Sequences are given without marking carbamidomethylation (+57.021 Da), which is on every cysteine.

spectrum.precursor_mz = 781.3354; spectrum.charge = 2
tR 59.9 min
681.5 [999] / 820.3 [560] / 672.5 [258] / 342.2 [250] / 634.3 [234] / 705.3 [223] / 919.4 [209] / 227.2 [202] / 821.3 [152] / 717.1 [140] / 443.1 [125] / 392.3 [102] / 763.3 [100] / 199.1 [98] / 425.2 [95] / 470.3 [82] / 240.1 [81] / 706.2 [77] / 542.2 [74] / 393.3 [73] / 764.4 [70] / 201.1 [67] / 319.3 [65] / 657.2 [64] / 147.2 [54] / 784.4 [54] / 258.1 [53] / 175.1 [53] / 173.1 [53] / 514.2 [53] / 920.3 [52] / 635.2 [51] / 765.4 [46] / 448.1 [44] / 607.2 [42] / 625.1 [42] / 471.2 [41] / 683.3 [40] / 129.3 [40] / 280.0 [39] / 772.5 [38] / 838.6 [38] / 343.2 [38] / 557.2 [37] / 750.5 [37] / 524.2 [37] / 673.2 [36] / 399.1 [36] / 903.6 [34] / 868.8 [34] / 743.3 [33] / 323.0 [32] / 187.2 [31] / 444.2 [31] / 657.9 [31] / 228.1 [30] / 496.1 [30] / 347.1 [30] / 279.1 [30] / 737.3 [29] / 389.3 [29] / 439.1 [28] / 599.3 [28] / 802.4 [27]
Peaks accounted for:
175.1: y1
319.3: y3
634.3: y6
705.3: y7
820.3: y8
919.4: y9
681.5: y13++
717.1: y14++
201.1: b2
542.2: b5
802.4: y8-H2O
672.5: y13-H2O++
524.2: b5-H2O
625.1: b6-H2O
173.1: a2
399.1: a4
514.2: a5
635.2: y6 13C
706.2: y7 13C
821.3: y8 13C
920.3: y9 13C
Peptide candidates:
#1 EAPEDTVDAGEEGSR (confidence 0.99)
Modifications: none
Molecular formula: C61H96N18O30
Theoretical neutral mass: 1560.6540 Da
Precursor mass error: +1.5 ppm
Share of listed intensity explained: 58%
Order not fixed by the main ion series: P3-D5, G10-E12, G13-S14

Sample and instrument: The enzyme used for digestion was trypsin. Fragmentation was carried out by HCD. Fragment masses are of low resolution, good to about 0.5 m/z.